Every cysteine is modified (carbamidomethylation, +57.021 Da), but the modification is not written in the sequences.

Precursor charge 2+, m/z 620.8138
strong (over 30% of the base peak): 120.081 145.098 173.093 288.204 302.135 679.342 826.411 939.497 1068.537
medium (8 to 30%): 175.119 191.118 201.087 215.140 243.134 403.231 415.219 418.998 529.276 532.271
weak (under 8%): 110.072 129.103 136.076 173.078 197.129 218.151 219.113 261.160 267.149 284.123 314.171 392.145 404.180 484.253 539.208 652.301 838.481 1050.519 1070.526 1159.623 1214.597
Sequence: TAELFFEDIR
Assignment confidence: 0.99
PTMs: none; Precursor error: -0.4 ppm; Share of listed intensity explained: 88%; Cleavages seen: 8 of 9; From protein: Long-chain specific acyl-CoA dehydrogenase, mitochondrial (ACADL, P28330); Residues the ladder does not order: T1-A2
Interpreted peaks: [(175.12, "y1"), (288.20, "y2"), (403.23, "y3"), (532.27, "y4"), (679.34, "y5"), (826.41, "y6"), (939.50, "y7"), (1068.54, "y8"), (173.09, "b2"), (302.14, "b3"), (415.22, "b4"), (1050.52, "y8-H2O"), (284.12, "b3-H2O"), (145.10, "a2"), (201.09, "int. AE"), (215.14, "int. EL-CO"), (243.13, "int. EL"), (261.16, "int. LF"), (314.17, "int. AEL"), (392.15, "int. FED"), (120.08, "imm(F)")]

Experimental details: The sample analysed here came from Homo sapiens. For these spectra the fragmentation method was HCD.